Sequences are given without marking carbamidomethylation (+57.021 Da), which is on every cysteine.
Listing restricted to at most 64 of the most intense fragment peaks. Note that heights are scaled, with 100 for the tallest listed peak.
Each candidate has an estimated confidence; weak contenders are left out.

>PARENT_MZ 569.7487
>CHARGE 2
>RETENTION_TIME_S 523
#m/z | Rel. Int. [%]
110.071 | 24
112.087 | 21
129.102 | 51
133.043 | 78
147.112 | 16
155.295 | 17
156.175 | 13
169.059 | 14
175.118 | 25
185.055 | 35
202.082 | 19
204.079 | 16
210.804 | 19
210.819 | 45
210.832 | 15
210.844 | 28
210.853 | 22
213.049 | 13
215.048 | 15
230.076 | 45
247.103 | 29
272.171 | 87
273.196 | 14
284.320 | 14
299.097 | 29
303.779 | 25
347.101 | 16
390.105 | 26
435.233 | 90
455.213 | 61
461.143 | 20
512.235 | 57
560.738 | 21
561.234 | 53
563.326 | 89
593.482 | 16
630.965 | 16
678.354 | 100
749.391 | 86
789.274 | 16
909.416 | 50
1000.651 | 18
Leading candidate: DNCADKYPR
Confidence: 0.99
Modifications: only the fixed ones; Formula: C46H71N15O17S; Calculated mass: 1137.4873 Da; Share of listed intensity explained: 65%; Source protein: Uncharacterized protein LOC116306328 (LOC116306328, A0A6P8IYH9); Measured neutral mass: 1137.483 Da
Explained peaks:
m/z 175.118: y1
m/z 272.171: y2
m/z 435.233: y3
m/z 563.326: y4
m/z 678.354: y5
m/z 749.391: y6
m/z 909.416: y7
m/z 455.213: y7²⁺
m/z 512.235: y8²⁺
m/z 230.076: b2
m/z 390.105: b3
m/z 461.143: b4
m/z 213.049: b2-NH3
m/z 202.082: a2
m/z 560.738: precursor-H2O²⁺
m/z 561.234: precursor-NH3²⁺
m/z 347.101: internal CAD
m/z 112.087: immonium R-NH3
m/z 133.043: immonium C(cam)

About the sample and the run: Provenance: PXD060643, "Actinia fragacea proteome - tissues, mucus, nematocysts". The specimen is from Actinia fragacea. Experimental condition: extract: SDT buffer protein extract, trypsin digest. The peptides result from digestion with trypsin. Instrument: Q Exactive HF, HCD.